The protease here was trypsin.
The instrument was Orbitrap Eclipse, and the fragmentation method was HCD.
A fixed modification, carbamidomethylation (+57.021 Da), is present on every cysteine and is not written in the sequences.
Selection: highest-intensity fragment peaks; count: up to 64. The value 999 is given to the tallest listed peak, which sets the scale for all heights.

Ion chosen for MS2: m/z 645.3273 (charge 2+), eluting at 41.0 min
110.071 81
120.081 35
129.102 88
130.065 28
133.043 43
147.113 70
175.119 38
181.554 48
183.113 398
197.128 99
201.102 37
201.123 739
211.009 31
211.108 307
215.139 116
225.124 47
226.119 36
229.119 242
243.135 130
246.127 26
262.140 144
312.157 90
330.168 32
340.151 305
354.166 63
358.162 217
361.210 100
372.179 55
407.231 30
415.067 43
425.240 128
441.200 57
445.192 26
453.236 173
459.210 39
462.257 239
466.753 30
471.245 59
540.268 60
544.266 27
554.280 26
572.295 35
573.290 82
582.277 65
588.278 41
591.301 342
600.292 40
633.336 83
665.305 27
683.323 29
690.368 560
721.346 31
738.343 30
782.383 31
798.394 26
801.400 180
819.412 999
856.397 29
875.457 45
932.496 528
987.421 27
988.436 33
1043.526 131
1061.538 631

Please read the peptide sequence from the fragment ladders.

Given a precursor m/z of 645.3273 and a charge of 2+, the neutral mass equals 1288.640 Da.

From a start of water plus a proton (19.018), the y ions read from the C-terminal end:
y1 147.113: +128.095 = K
y2 262.140: +115.027 = D
y3 361.210: +99.070 = V
y4 462.257: +101.047 = T
y5 591.301: +129.044 = E
y6 690.368: +99.067 = V
y7 819.412: +129.044 = E
y8 932.496: +113.084 = L/I
y9 1061.538: +129.042 = E
Delta (MH+ - last y): 228.11 = a gap that fits D + L/I, or E + V, or M + P (order open)

b series (read from the N-terminus; start 1.007, a proton):
b2 229.119: +228.112 = a gap that fits D + L/I, or E + V, or M + P (order open)
b3 358.162: +129.043 = E
b4 471.245: +113.083 = L/I
b5 600.292: +129.047 = E

These singly charged ions give only part of the sequence: [228.112]ELEVETVDK. L stands for leucine or isoleucine, which have the same mass.

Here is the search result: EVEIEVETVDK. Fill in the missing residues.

228.112: EV, 228.111 by calculation
Its calculated mass is 1288.640 Da, and the precursor gives 1288.640.

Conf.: almost certain, 99%
Fragment ions:
147.113  y1
262.140  y2
361.210  y3
462.257  y4
591.301  y5
690.368  y6
819.412  y7
932.496  y8
466.753  y8++
1061.538  y9
229.119  b2
358.162  b3
471.245  b4
600.292  b5
129.102  y1-H2O
573.290  y5-H2O
801.400  y7-H2O
1043.526  y9-H2O
572.295  y10-NH3++
211.108  b2-H2O
340.151  b3-H2O
453.236  b4-H2O
582.277  b5-H2O
201.123  a2
330.168  a3
215.139  EI-CO internal
225.124  EI-H2O internal
243.135  EI internal
354.166  EIE-H2O internal
372.179  EIE internal
445.192  ETVD internal
459.210  EVET internal